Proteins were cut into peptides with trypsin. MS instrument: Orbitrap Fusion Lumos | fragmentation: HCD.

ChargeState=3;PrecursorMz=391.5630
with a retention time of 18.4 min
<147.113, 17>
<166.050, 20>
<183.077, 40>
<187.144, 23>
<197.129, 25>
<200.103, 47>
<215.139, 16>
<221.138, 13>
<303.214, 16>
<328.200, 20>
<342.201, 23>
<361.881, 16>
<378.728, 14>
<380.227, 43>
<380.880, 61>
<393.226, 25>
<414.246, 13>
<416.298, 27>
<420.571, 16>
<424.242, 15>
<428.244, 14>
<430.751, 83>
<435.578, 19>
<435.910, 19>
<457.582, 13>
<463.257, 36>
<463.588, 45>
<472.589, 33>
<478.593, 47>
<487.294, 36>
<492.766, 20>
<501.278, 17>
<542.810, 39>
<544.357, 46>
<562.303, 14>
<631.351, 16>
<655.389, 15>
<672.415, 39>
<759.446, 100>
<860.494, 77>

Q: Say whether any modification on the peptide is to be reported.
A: Modifications to report: none.

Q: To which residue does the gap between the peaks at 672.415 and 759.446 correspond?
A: Delta = 87.031; match: serine (S) (residue mass 87.032).

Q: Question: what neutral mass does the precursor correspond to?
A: A neutral mass of 1171.667 Da follows from (m/z − 1.00728) × 3.

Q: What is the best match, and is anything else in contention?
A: AQITSQQLRK (confident)

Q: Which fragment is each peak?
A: 147.113: y1 | 303.214: y2 | 416.298: y3 | 544.357: y4 | 672.415: y5 | 759.446: y6 | 380.227: y6++ | 860.494: y7 | 430.751: y7++ | 487.294: y8++ | 200.103: b2 | 655.389: y5-NH3 | 328.200: y5-NH3++ | 542.810: y9-NH3++ | 183.077: b2-NH3 | 187.144: internal-IT-CO | 197.129: internal-IT-H2O | 215.139: internal-IT